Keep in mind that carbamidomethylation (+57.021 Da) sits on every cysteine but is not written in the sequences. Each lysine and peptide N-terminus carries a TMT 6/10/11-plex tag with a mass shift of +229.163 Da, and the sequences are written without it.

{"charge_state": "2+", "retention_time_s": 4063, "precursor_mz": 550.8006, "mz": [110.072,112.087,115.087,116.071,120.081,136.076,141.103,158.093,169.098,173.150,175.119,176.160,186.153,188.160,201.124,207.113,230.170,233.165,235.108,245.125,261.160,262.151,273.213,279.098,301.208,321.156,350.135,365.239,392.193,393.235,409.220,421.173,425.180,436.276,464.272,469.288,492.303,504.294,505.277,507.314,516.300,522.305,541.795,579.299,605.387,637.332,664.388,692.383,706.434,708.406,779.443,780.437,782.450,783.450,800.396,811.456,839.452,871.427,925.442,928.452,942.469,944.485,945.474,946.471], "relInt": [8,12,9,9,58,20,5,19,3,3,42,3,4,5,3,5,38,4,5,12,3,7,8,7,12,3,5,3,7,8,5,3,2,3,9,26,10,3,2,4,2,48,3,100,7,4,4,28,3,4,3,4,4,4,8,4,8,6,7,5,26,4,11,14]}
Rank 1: AYDIFSR [99%]
Mods: only the fixed ones | Chemical formula: C48[13C]4H78N11[15N]O14 | Theoretical neutral mass: 1099.5865 Da | Measured neutral mass: 1099.587 Da | Stretches of unproven order: none
Fragment matches: 112.09 [immonium R-NH3], 120.08 [immonium F], 136.08 [immonium Y], 158.09 [y(1)-NH3], 175.12 [y(1)], 207.11 [internal FS-CO], 230.17 [intact tag], 233.17 [internal IF-CO], 235.11 [internal FS], 245.13 [y(2)-NH3], 261.16 [internal IF], 262.15 [y(2)], 273.21 [a(1)], 279.10 [internal YD], 301.21 [b(1)], 392.19 [y(3)-NH3], 409.22 [y(3)], 436.28 [a(2)], 464.27 [b(2)], 504.29 [y(4)-H2O], 505.28 [y(4)-NH3], 522.31 [y(4)], 541.80 [prec-H2O^2+], 579.30 [b(3)], 637.33 [y(5)], 664.39 [a(4)], 692.38 [b(4)], 800.40 [y(6)], 811.46 [a(5)], 839.45 [b(5)]

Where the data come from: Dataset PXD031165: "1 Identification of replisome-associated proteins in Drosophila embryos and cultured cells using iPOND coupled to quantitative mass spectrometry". Taxonomy: Drosophila melanogaster. Proteins were digested with trypsin. Acquired with HCD fragmentation.